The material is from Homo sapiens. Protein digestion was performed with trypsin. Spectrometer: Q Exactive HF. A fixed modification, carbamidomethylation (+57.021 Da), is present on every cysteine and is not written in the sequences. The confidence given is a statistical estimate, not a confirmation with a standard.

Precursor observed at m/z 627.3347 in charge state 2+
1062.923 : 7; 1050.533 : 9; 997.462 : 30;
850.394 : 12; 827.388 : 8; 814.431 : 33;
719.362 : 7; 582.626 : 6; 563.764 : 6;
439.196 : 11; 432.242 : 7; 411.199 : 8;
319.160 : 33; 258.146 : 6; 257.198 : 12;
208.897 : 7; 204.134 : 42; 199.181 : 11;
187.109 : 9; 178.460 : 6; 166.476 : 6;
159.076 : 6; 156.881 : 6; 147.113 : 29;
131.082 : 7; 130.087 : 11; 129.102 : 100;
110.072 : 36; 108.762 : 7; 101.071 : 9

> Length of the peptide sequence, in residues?
11 residues.

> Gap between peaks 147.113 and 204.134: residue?
The difference is 57.021, which corresponds to glycine (G), residue mass 57.021.

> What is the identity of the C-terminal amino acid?
Lysine (K)

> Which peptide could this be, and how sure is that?
- KKFMGTELN(+0.98)GK: high, 99%

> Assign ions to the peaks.
147.113 y1; 204.134 y2; 319.160 y3; 432.242 y4; 719.362 y7; 850.394 y8; 997.462 y9; 257.198 b2; 1050.533 b9; 129.102 y1-18; 130.087 y1-17; 187.109 y2-17; 131.082 internal GT-28; 159.076 internal GT

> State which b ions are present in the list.
b2 and b9.

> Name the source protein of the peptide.
D-3-phosphoglycerate dehydrogenase (PHGDH, O43175), residues 136 to 146.

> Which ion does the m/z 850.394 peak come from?
Peak m/z 850.394 -> y8: the last 8 residues (MGTELNGK), charge 1+.